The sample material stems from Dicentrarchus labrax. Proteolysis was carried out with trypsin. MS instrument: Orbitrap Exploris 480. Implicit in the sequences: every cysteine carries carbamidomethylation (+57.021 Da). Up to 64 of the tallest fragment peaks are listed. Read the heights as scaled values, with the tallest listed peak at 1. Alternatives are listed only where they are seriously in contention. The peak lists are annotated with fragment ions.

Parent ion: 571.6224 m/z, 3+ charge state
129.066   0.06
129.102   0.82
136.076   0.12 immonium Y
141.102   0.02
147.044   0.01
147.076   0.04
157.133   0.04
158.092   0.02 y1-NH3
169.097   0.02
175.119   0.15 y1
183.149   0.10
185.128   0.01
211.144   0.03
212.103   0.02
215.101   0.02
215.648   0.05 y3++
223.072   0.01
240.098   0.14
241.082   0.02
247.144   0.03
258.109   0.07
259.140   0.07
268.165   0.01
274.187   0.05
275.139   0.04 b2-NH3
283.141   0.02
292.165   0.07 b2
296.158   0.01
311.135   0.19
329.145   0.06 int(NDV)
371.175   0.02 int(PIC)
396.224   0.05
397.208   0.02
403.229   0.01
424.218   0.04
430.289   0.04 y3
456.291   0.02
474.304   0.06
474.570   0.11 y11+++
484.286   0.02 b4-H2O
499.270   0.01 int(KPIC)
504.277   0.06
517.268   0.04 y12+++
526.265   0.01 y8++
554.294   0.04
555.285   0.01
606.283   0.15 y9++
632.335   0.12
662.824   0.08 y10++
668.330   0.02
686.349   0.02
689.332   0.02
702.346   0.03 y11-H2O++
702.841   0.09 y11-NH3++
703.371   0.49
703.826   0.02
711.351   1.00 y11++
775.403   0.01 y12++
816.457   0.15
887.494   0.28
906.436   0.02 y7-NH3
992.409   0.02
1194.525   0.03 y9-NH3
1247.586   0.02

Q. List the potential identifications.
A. YKPICQTYNDVRR
Conf.: 99%